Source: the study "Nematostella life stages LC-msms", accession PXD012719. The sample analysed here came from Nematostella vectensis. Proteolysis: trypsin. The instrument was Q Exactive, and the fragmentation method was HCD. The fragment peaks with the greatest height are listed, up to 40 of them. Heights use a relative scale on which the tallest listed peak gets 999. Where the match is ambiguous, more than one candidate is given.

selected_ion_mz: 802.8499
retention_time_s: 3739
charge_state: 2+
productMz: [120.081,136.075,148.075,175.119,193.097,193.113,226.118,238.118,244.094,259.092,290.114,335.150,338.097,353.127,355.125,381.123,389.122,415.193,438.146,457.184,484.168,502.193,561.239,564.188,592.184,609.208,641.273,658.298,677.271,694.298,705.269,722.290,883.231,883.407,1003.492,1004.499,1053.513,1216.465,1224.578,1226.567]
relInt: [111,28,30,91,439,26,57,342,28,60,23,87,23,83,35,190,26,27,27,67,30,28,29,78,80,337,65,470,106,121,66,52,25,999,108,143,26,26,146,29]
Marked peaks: 136.075 -> Imm-Y, 175.119 -> y1, 193.097 -> a1, 226.118 -> int. PQ, 335.150 -> y2, 353.127 -> a2, 381.123 -> b2, 389.122 -> int. C[Carbamidomethyl]GNG, 438.146 -> b3, 561.239 -> y4, 592.184 -> b5-17, 609.208 -> b5, 641.273 -> y5-17, 658.298 -> y5, 694.298 -> a6, 705.269 -> b6-17, 722.290 -> b6, 883.407 -> y7, 1053.513 -> y9, 1224.578 -> y11
Peptide: [Carbamidomethyl]-YC[Carbamidomethyl]GNGIPQPPEC[Carbamidomethyl]R - 0.85
Modified residues: carbamidomethylation on the N-terminus, carbamidomethylation on C2 and carbamidomethylation on C12
Calculated monoisotopic mass: 1603.6871 Da
Precursor mass error: -1.2 ppm
Share of listed intensity explained: 72%
Backbone bonds with an ion: 9 of 12
Observed mass: 1603.685 Da
Residues the ladder does not order: Y1-C2, P7-Q8, P10-E11